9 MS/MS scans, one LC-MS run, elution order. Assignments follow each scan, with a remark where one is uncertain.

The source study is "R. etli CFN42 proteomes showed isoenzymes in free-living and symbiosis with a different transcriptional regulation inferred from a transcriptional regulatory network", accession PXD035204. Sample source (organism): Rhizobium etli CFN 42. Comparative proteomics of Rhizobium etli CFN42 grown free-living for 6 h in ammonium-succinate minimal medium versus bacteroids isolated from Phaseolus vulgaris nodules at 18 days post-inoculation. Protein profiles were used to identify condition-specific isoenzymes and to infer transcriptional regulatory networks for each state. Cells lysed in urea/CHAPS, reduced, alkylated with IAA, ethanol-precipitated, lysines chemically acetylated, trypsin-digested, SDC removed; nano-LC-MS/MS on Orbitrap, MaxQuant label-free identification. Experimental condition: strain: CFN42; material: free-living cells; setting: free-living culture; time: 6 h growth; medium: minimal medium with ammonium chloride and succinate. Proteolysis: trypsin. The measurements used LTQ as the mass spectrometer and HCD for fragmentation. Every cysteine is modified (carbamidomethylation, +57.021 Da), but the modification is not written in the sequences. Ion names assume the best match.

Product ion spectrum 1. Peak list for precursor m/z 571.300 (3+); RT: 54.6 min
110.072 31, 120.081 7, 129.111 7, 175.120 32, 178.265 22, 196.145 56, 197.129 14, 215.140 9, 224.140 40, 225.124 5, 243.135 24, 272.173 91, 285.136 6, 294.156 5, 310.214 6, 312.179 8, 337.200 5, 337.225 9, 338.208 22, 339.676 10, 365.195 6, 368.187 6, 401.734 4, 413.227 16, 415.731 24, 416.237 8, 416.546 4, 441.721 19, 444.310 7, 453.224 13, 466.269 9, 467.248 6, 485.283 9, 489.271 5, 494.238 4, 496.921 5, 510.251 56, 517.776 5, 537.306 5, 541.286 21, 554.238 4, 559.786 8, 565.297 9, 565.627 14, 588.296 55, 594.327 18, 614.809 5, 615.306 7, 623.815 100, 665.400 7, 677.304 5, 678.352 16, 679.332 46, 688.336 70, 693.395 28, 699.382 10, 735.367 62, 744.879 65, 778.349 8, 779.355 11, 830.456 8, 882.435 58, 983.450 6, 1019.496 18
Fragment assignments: no ion series assigned
Putative IDs: not identified
Neutral mass: 1710.878 Da

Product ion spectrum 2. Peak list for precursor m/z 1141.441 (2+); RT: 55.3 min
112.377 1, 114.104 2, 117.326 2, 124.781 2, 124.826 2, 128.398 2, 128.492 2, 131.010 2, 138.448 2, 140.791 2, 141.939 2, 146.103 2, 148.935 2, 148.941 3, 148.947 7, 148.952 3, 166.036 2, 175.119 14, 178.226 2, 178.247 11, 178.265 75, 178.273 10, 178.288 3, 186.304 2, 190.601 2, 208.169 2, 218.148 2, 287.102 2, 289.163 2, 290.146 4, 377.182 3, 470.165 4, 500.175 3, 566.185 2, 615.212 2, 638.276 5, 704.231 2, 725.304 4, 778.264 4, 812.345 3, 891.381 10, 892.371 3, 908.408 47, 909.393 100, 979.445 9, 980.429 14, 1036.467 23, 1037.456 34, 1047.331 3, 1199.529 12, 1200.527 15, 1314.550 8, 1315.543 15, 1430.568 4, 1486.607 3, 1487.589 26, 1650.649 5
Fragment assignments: 175.119 y1, 287.102 int(GND), 290.146 y2, 377.182 y3, 500.175 b7-NH3, 638.276 y6, 725.304 y7, 778.264 b9-NH3, 812.345 y8, 891.381 y9-H2O, 892.371 y9-NH3, 909.393 y9, 980.429 y10, 1037.456 y11, 1315.543 y13, 1430.568 y14, 1487.589 y15, 1650.649 y16
Putative IDs:
#1 GSSGGGNDYGDDYGAPSSSSSSN[+0.9840]R (confidence 0.98)
Cleavages seen: 13 of 23
Neutral mass: 2280.867 Da
Order not shown by the fragments: G1-D8, D12-Y13

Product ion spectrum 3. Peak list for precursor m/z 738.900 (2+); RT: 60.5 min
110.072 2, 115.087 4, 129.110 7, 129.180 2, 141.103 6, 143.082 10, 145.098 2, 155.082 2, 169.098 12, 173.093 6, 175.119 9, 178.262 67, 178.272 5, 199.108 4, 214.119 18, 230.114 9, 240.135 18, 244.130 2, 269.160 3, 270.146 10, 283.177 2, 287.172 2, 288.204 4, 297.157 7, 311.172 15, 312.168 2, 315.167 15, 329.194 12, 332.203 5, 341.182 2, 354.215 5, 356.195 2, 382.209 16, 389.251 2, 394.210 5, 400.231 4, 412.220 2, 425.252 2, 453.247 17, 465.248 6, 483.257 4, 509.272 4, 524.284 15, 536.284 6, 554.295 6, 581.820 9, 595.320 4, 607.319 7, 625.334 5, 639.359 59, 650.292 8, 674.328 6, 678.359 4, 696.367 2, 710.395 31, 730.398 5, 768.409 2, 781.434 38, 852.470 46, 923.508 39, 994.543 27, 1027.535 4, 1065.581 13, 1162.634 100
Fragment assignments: 115.087 a2, 141.103 int(PA-CO), 143.082 b2, 145.098 int(AT-CO), 155.082 int(PG), 169.098 int(PA), 173.093 int(AT), 175.119 y1, 199.108 int(TP), 214.119 b3, 240.135 int(PAA), 244.130 int(AAT), 270.146 int(ATP), 287.172 a4, 297.157 b4-H2O, 311.172 int(PAAA), 312.168 y3-NH3, 315.167 b4, 329.194 y3, 341.182 int(AATP), 382.209 int(PAAAA), 394.210 b5-H2O, 400.231 y4, 412.220 b5, 453.247 int(PAAAAA), 465.248 b6-H2O, 483.257 b6, 536.284 b7-H2O, 554.295 b7, 581.820 y14++, 607.319 b8-H2O, 625.334 b8, 639.359 y7, 678.359 b9-H2O, 696.367 b9, 710.395 y8, 781.434 y9, 852.470 y10, 923.508 y11, 994.543 y12, 1065.581 y13, 1162.634 y14
Putative IDs:
#1 AAATPAAAAAAPAAAPGR (confidence 0.99)
Cleavages seen: 13 of 17
Neutral mass: 1475.785 Da
Order not shown by the fragments: P12-A14, P16-G17

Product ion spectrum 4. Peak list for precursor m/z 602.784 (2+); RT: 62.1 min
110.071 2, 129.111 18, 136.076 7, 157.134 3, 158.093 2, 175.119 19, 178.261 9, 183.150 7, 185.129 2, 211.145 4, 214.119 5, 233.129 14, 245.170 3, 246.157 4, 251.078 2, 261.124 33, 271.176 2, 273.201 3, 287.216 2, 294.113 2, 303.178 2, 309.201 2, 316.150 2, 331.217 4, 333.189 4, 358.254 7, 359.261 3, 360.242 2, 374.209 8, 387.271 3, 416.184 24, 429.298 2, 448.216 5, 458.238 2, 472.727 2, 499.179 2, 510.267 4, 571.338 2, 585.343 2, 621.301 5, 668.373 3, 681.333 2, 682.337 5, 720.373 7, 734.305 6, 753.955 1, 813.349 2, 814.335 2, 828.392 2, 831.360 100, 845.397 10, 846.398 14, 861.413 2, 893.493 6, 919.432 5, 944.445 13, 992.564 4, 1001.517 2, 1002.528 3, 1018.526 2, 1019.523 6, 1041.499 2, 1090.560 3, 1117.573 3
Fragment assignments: 136.076 immonium Y, 158.093 y1-NH3, 175.119 y1, 183.150 int(PI-CO), 211.145 int(PI), 233.129 a2, 261.124 b2, 333.189 y3, 374.209 b3, 416.184 y8++, 448.216 y4, 472.727 y9++, 499.179 int(PGNDD), 510.267 b5-H2O, 734.305 y7, 813.349 y8-H2O, 814.335 y8-NH3, 831.360 y8, 944.445 y9, 1041.499 y10
Putative IDs:
#1 YPIPGNDDASR (confidence 0.99)
Cleavages seen: 7 of 10
Neutral mass: 1203.553 Da
Order not shown by the fragments: G5-D7, A9-S10

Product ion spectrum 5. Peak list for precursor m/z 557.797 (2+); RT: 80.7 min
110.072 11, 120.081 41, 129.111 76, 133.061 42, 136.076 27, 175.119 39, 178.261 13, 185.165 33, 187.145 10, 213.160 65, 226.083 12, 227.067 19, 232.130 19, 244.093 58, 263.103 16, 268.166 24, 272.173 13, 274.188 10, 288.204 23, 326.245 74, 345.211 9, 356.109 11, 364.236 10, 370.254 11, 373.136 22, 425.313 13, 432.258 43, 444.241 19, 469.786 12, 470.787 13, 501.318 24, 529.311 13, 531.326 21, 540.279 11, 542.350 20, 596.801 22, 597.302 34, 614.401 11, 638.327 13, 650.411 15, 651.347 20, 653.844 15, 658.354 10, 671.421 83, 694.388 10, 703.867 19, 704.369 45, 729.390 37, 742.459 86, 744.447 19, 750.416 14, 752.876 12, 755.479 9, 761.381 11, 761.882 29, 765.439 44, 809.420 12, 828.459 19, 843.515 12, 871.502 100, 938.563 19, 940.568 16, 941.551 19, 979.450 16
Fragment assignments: 175.119 y1, 226.083 b2-H2O, 227.067 b2-NH3, 244.093 b2, 274.188 y2, 356.109 b3-NH3, 373.136 b3, 501.318 y4, 614.401 y5, 671.421 y6, 742.459 y7, 871.502 y8
Putative IDs:
#1 DQEAGINIVR (confidence 0.99)
Cleavages seen: 7 of 9
Neutral mass: 1113.579 Da
Order not shown by the fragments: D1-Q2, N7-I8

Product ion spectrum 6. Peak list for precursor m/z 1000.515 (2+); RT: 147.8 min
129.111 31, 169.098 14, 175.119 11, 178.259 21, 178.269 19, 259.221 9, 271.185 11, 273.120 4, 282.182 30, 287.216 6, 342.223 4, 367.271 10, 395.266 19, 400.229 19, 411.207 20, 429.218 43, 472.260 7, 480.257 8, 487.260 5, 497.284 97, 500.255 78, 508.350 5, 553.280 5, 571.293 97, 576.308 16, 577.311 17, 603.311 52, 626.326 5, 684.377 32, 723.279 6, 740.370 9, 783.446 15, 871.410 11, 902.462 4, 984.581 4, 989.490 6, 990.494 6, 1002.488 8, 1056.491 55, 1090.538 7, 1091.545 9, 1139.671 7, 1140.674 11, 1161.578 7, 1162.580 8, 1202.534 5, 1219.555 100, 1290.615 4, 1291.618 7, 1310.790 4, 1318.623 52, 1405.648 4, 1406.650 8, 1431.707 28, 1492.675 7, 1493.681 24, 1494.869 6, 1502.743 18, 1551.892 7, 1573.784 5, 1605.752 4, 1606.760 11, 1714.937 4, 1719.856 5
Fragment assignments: 169.098 b2, 175.119 y1, 282.182 b3, 367.271 a4, 395.266 b4, 508.350 b5, 603.311 y5, 902.462 y8, 989.490 y9, 990.494 y9 M+1, 1090.538 y10, 1091.545 y10 M+1, 1161.578 y11, 1162.580 y11 M+1, 1290.615 y12, 1405.648 y13, 1492.675 y14, 1605.752 y15
Putative IDs:
#1 PALLLSDEATSALDPETTR (confidence 0.90)
Cleavages seen: 12 of 18
Neutral mass: 1999.015 Da
Order not shown by the fragments: P1-A2, A12-D14, P15-T18

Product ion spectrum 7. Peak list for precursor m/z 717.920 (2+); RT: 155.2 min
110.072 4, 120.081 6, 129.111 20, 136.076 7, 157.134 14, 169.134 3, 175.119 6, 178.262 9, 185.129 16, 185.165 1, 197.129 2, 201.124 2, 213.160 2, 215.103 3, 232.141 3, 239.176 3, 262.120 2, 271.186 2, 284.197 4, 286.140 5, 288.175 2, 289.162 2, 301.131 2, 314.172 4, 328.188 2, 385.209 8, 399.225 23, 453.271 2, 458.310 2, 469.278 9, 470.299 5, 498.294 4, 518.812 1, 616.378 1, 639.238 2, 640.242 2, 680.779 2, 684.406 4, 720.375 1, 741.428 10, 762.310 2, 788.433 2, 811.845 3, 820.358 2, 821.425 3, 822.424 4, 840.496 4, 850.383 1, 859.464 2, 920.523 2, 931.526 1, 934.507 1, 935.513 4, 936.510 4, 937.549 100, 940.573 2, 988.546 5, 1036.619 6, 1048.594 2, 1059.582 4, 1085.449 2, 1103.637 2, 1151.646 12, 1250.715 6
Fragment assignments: 157.134 a2, 169.134 int(VP-CO), 175.119 y1, 185.129 b2, 185.165 int(IV-CO), 197.129 int(VP), 213.160 int(IV), 215.103 int(VD), 232.141 y2, 284.197 b3, 314.172 int(VDV), 328.188 int(IVD), 399.225 b4, 453.271 int(PELL), 458.310 y4, 469.278 y9++, 470.299 a5, 498.294 b5, 518.812 y10++, 684.406 y6, 741.428 y7, 840.496 y8, 920.523 y9-NH3, 937.549 y9, 1036.619 y10, 1151.646 y11, 1250.715 y12
Putative IDs:
#1 AIVDVPVGPELLGR (confidence 0.99)
Cleavages seen: 10 of 13
Neutral mass: 1433.825 Da
Order not shown by the fragments: A1-I2, P9-E10

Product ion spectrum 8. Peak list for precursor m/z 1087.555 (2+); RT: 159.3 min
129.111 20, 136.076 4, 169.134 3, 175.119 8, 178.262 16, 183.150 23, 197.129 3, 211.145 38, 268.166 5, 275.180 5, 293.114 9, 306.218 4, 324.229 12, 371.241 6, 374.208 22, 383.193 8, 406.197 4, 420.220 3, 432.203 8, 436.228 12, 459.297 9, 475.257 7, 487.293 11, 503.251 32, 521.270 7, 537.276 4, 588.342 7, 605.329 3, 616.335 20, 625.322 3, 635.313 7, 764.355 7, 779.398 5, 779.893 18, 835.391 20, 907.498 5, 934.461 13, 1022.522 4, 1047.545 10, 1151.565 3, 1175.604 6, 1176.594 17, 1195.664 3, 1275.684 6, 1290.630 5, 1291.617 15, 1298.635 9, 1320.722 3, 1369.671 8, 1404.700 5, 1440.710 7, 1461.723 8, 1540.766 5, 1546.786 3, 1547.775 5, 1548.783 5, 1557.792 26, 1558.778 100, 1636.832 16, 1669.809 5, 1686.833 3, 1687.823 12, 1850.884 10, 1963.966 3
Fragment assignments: 136.076 immonium Y, 175.119 y1, 183.150 a2, 211.145 b2, 268.166 int(PGL), 293.114 int(YE), 306.218 b3-H2O, 324.229 b3, 374.208 int(PIY), 383.193 int(PGLD), 406.197 int(IYE), 420.220 y4, 459.297 a4, 487.293 b4, 503.251 int(PIYE), 521.270 y5, 588.342 a5, 616.335 b5, 625.322 int(PGLDQ[+0.9840]L), 635.313 y6, 764.355 y7, 779.893 y15++, 835.391 y8, 934.461 y9, 1047.545 y10, 1176.594 y11, 1291.617 y12, 1404.700 y13, 1461.723 y14, 1540.766 y15-H2O, 1558.778 y15, 1669.809 y16-H2O, 1687.823 y16, 1850.884 y17, 1963.966 y18
Putative IDs:
#1 IPIYEPGLDQ[+0.9840]LVAENTSTGR (confidence 0.98)
Cleavages seen: 16 of 19
Neutral mass: 2173.095 Da
Order not shown by the fragments: I1-P2, S17-G19

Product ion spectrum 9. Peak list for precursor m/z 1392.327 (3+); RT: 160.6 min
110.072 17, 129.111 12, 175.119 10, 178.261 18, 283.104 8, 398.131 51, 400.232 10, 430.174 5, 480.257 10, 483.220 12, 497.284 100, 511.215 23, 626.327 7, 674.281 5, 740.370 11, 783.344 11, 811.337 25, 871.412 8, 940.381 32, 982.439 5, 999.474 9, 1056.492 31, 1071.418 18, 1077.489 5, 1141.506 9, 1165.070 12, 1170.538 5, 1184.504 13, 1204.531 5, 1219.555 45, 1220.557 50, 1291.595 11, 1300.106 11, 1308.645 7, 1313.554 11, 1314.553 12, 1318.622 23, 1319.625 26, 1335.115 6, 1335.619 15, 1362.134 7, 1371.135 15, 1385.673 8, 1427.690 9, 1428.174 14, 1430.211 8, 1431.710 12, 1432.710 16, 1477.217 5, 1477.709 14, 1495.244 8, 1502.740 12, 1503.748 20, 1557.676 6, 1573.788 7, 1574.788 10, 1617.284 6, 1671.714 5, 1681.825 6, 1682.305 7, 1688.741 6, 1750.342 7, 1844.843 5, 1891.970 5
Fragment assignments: 110.072 immonium H, 175.119 y1, 283.104 b3-H2O, 398.131 b4-H2O, 400.232 y4, 430.174 int(YHE), 480.257 y5-NH3, 497.284 y5, 511.215 b5-H2O, 626.327 y6, 674.281 b11++, 740.370 y7, 811.337 b7-H2O, 871.412 y8, 940.381 b8-H2O, 982.439 y9-NH3, 999.474 y9, 1056.492 y10, 1219.555 y11, 1220.557 y11 M+1, 1318.622 y12, 1319.625 y12 M+1, 1431.710 y13, 1432.710 y13 M+1, 1477.709 y29++, 1502.740 y14, 1503.748 y14 M+1, 1573.788 y15, 1574.788 y15 M+1
Putative IDs:
#1 EGNDLYHEM[+15.9949]IESNVNKHGGGEGSKAALVYGQMNEPPGAR at M+3 (confidence 0.50)
#2 EGNDLYHEMIESNVNKH[+15.9949]GGGEGSKAALVYGQMNEPPGAR at M+3 (confidence 0.35)
The site of the modification is ambiguous.
Neutral mass: 4173.959 Da (M+3 peak)